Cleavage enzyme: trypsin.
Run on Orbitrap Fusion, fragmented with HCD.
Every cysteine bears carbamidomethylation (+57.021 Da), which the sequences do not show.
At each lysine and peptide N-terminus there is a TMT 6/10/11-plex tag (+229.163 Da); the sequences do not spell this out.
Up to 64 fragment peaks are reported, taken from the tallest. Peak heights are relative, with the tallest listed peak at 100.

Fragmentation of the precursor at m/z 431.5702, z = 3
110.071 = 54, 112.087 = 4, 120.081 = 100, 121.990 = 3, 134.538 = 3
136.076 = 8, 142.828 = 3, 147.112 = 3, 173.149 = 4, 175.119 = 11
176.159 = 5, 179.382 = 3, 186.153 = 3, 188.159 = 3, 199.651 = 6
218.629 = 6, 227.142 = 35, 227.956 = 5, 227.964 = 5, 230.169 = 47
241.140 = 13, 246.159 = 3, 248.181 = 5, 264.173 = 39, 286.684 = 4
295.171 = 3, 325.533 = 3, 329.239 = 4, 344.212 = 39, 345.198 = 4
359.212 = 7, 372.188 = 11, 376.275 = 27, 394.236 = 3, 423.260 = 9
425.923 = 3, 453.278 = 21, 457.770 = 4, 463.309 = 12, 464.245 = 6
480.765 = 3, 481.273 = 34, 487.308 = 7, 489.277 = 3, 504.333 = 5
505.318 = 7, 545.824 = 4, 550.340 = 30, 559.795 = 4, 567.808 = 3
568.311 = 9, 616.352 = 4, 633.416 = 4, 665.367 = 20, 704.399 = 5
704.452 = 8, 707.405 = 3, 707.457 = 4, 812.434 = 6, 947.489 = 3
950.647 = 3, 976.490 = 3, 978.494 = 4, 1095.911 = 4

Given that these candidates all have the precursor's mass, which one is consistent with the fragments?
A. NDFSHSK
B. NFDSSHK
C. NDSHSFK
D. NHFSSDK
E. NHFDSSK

E = NHFDSSK. Series b and y, matched ions: 3 for A, 2 for B, 2 for C, 7 for D and 9 for E.

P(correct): 99%
Peak assignments:
110.071 → immonium H
120.081 → immonium F
230.169 → cleaved tag
241.140 → b2++
344.212 → b1+
372.188 → b4++
376.275 → y1+
453.278 → a2+
463.309 → y2+
464.245 → b2-NH3+
481.273 → b2+
550.340 → y3+
665.367 → y4+
812.434 → y5+